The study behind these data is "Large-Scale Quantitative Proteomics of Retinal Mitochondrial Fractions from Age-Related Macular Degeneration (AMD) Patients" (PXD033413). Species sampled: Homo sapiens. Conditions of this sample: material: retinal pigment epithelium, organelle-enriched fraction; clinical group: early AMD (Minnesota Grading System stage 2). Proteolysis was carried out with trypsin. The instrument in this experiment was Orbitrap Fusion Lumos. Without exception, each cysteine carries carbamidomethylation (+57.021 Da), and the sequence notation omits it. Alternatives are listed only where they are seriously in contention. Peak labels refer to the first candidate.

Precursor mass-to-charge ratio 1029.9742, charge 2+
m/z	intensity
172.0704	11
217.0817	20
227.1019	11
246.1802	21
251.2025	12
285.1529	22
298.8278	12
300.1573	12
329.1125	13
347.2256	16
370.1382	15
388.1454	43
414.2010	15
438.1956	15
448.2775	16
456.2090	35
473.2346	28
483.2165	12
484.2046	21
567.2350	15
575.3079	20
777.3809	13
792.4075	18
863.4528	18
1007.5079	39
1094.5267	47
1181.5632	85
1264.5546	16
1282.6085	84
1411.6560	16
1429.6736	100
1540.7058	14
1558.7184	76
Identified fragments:
172.0704: NG internal
217.0817: b2
246.1802: y2
285.1529: NGL internal
300.1573: GLE internal
347.2256: y3
370.1382: b4-18
388.1454: b4
448.2775: y4
483.2165: b5-18
484.2046: b5-17
792.4075: y7
863.4528: y8
1007.5079: y10
1094.5267: y11
1181.5632: y12
1282.6085: y13
1411.6560: y14-18
1429.6736: y14
1540.7058: y15-18
1558.7184: y15
Candidates:
1) SENGLEFTSSGSANTETTKV - 99%
Modified residues: none
Theoretical neutral mass: 2057.9389 Da
Explained intensity: 77%
Bond coverage: 13 of 19
Species: Homo sapiens
Observed mass: 2057.934 Da
Stretches of unproven order: S1-E2, N3-G4, G11-S12, N14-E16, K19-V20